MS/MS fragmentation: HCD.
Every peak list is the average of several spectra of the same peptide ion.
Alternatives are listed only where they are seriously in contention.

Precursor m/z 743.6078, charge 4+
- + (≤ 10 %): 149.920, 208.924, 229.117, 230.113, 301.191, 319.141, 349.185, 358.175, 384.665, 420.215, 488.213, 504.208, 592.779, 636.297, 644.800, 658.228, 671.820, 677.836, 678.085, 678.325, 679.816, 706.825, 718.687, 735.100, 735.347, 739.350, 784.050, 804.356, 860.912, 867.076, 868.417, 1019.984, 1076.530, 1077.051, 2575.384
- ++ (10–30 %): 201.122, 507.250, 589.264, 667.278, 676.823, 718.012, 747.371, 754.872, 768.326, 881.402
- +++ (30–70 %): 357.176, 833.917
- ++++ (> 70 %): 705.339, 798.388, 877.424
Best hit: DIQM[+15.9949]TQSPSTLSASVGDRVTITC[+57.0215]SASSR (prob. 0.50); else DIQMTQSP[+15.9949]STLSASVGDRVTITC[+57.0215]SASSR (prob. 0.45)
Annotated peaks under the best match:
201.122	a2
229.117	b2
230.113	internal-TQ
349.185	y3
357.176	b3
358.175	b3 isotope
384.665	y7^2
420.215	y4
504.208	b4
507.250	y5
667.278	y6
676.823	y12^2
705.339	y13^2
739.350	precursor-NH3^4
754.872	y14^2
768.326	y7
798.388	y15^2
833.917	y16^2
868.417	y17-H2O^2
877.424	y17^2
881.402	y8
1076.530	y21^2